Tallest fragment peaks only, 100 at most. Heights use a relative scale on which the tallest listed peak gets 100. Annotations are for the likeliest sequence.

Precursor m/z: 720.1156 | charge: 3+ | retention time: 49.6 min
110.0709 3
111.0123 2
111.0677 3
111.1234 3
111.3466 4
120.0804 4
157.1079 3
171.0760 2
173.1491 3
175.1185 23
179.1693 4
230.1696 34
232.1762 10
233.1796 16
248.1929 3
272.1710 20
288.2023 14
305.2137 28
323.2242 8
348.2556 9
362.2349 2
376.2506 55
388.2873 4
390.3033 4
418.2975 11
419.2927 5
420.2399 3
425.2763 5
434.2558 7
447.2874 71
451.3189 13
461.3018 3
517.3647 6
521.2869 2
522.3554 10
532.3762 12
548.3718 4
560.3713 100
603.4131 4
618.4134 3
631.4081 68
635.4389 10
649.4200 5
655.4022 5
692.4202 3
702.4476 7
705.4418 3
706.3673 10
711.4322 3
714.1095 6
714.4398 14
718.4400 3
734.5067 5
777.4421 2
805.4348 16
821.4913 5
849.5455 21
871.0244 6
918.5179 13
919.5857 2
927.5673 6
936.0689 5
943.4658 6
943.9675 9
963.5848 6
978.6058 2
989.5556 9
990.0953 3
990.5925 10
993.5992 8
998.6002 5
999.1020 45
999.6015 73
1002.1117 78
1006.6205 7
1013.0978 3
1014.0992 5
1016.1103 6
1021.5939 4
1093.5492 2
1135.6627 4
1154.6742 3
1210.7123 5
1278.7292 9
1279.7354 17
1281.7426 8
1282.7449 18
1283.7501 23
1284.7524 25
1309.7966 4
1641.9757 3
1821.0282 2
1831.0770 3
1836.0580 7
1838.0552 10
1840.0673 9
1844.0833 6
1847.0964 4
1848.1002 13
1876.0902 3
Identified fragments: y1 +R = 175.1185; y2 +L = 288.2023; y4 +K(tmtpro)E = 849.5455; y4^2 = 425.2763; y6 +GD = 1021.5939; y9 +TSK(tmtpro) = 1641.9757; y9^2 = 821.4913; y10^2 +V = 871.0244; b1 +(tmtpro)-L = 418.2975; b2 +V = 517.3647; b3 +T = 618.4134; b4 +S = 705.4418; b7 +K(tmtpro)GD = 1309.7966; b7^2 = 655.4022; b9^2 +K(tmtpro)E = 936.0689; y1-H2O = 157.1079; y7-H2O^2 = 718.4400; b5-H2O^2 = 560.3713; b9-NH3^2 = 927.5673; a1 = 390.3033; prec-H2O^3 = 714.1095; prec-NH3^3 = 714.4398; tag ion = 305.2137
Best candidate: (tmtpro)-LVTSK(tmtpro)GDK(tmtpro)ELR
Confidence: very high
Modified residues: a TMTpro tag on the N-terminus, a TMTpro tag on K5 and a TMTpro tag on K8; Calculated mass: 2157.3303 Da; Precursor mass error: -2.5 ppm; Bonds covered: 8 of 10; Taxon: Homo sapiens; Precursor neutral mass: 2157.325 Da

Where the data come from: Organism(s): Homo sapiens. The protease here was trypsin. MS2 spectra: HCD, acquired on Orbitrap Exploris 480.